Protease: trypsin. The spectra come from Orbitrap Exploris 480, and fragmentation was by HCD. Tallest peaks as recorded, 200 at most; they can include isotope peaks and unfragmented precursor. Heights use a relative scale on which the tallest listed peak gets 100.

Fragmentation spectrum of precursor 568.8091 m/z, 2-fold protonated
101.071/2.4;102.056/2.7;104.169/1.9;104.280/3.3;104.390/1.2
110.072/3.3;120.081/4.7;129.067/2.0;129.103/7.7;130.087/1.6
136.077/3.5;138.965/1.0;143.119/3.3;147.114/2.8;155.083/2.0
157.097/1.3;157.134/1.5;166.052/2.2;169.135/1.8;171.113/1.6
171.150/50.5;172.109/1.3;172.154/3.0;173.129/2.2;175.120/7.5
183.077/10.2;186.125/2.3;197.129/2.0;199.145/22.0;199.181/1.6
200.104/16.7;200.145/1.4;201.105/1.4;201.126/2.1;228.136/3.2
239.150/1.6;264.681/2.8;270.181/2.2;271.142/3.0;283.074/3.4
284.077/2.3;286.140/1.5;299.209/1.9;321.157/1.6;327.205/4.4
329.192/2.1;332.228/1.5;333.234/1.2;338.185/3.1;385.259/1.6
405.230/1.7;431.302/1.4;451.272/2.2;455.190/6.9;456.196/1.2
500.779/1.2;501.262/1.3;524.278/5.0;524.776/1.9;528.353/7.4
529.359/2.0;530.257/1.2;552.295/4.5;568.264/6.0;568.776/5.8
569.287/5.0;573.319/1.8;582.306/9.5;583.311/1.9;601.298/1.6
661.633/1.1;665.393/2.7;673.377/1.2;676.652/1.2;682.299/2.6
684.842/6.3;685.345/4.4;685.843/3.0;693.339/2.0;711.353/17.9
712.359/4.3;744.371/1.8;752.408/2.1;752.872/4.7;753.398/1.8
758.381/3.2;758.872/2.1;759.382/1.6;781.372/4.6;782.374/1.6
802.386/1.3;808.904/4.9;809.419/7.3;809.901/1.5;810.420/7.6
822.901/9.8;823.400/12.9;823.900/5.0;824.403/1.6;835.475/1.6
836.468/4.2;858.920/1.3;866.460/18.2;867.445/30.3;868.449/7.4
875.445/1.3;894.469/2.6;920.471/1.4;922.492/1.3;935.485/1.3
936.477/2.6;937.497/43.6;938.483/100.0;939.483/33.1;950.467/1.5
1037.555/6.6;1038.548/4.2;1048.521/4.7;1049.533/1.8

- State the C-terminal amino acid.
  Arginine (R).

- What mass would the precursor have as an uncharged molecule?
  By the relation M = (m/z − 1.00728) × 2, M is 1135.604 Da.

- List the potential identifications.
  VVAGVEMIYR
Probability correct: 0.90

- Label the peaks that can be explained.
  938.483,y(8)
171.150,a(2)
939.483,y(8)+i
867.445,y(7)
199.145,b(2)
711.353,y(5)
582.306,y(4)
129.103,int GV-CO
810.420,y(6)
175.120,y(1)
868.449,y(7)+i
1037.555,y(9)
327.205,b(4)
712.359,y(5)+i
136.077,Imm-Y
143.119,int VA-CO
228.136,int VAG
338.185,y(2)
172.154,a(2)+i
102.056,Imm-E
101.071,int AG-CO
451.272,y(3)
270.181,b(3)
693.339,y(5)-H2O
129.067,int AG
299.209,a(4)
583.311,y(4)+i
171.113,int VA
321.157,y(2)-NH3
286.140,int GVE
920.471,y(8)-H2O
157.097,int GV

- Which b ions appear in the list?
  b2, b3 and b4.

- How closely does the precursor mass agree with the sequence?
  The m/z should be 568.8103 in theory, so the error is -2.0 ppm.

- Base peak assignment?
  m/z 938.483 represents y(8), namely the last 8 residues (AGVEMIYR), charge 1+.